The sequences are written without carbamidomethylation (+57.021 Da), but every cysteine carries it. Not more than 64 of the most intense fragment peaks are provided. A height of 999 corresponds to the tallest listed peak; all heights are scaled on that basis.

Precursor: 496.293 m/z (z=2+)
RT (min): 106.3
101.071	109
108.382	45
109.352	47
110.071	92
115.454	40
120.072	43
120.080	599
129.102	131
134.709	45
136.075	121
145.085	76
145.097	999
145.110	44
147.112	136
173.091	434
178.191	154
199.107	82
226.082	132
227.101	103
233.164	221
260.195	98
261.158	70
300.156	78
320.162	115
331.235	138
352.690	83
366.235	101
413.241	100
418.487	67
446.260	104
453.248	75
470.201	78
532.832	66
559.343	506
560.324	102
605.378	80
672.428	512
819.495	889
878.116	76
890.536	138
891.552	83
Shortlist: {"TAFILGSGLL": "high"}
Formula: C47H78N10O13
Matched intensity: 64%
Backbone bonds with an ion: 5 of 9
Source protein: Fatty acid hydroxylase domain-containing protein 2 (FAXDC2, Q96IV6)
Species: Homo sapiens
Termini: one end was not made by the enzyme
Stretches of unproven order: G6-L10
Assignments: 446.260: y5; 559.343: y6; 672.428: y7; 819.495: y8; 890.536: y9; 173.091: b2; 320.162: b3; 145.097: a2; 233.164: int. FI-CO; 261.158: int. FI; 120.080: imm(F)

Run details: Sample origin: Homo sapiens. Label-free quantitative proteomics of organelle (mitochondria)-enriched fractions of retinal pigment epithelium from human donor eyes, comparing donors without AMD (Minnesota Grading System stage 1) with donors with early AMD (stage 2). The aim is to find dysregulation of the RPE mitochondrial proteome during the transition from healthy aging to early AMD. Protease: trypsin. Acquired on Orbitrap Fusion Lumos.